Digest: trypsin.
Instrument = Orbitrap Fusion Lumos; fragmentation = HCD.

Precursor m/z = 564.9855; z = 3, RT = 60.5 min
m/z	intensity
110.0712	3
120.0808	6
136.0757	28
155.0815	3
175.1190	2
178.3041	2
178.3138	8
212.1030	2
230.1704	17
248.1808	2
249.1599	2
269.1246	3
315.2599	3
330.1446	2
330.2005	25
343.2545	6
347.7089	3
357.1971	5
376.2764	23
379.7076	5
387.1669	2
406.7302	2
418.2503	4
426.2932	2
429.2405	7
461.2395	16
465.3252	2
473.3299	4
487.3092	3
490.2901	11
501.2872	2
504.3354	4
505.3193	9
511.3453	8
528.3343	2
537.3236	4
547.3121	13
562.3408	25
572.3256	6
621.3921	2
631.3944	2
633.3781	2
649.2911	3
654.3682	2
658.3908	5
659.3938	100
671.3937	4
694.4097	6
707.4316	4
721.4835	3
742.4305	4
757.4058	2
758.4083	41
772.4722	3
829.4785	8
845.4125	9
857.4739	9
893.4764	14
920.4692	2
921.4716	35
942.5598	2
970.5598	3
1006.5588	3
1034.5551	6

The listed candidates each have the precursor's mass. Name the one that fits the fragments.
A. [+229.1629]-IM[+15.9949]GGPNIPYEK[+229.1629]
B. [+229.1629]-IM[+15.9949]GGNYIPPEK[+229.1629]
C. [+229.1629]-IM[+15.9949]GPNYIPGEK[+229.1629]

C, sequence [+229.1629]-IM[+15.9949]GPNYIPGEK[+229.1629]. b and y ions that find a matching peak: 5 for A, 5 for B and 12 for C.

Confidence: high, 99%
Peak identities: 136.0757 Y immonium, 155.0815 int GP, 212.1030 int PN, 230.1704 whole tag, 269.1246 int GPN, 315.2599 a1, 330.2005 y4 2+, 343.2545 b1, 376.2764 y1, 426.2932 b2-CH4SO, 487.3092 y2-H2O, 490.2901 b2, 505.3193 y2, 547.3121 b3, 562.3408 y3, 659.3938 y4, 694.4097 b5-CH4SO, 758.4083 b5, 772.4722 y5, 857.4739 b6-CH4SO, 893.4764 a6, 921.4716 b6, 970.5598 b7-CH4SO, 1006.5588 a7, 1034.5551 b7